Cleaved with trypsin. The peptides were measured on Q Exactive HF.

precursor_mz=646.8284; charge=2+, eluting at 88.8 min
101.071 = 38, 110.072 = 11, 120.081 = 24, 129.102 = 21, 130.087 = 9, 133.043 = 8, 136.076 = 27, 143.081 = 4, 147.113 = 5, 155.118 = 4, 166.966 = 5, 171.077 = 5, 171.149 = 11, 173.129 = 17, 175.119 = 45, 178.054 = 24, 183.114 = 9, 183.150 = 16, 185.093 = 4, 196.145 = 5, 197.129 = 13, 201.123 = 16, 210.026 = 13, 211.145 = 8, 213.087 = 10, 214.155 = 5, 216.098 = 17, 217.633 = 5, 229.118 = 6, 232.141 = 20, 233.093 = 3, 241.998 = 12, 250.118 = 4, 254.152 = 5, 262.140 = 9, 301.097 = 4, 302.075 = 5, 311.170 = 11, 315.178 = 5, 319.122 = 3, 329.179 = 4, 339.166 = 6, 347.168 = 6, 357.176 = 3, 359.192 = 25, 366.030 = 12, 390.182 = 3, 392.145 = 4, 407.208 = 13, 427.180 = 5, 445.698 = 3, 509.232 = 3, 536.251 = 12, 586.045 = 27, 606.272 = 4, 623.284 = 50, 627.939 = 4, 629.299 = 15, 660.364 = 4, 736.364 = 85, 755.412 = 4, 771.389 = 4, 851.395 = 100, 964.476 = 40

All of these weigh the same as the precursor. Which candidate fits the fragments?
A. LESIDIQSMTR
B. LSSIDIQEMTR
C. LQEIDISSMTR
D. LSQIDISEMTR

Chosen: D (LSQIDISEMTR). Tally of matched b and y ions: 2 for A, 4 for B, 2 for C and 9 for D.

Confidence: 0.99
Identified fragments:
175.119,y_1
407.208,y_3
536.251,y_4
623.284,y_5
736.364,y_6
851.395,y_7
964.476,y_8
201.123,b_2
329.179,b_3
390.182,y_3-NH3
183.114,b_2-H2O
311.170,b_3-H2O
173.129,a_2
216.098,SQ internal
229.118,ID internal
233.093,MT internal
357.176,QID internal
101.071,Imm-Q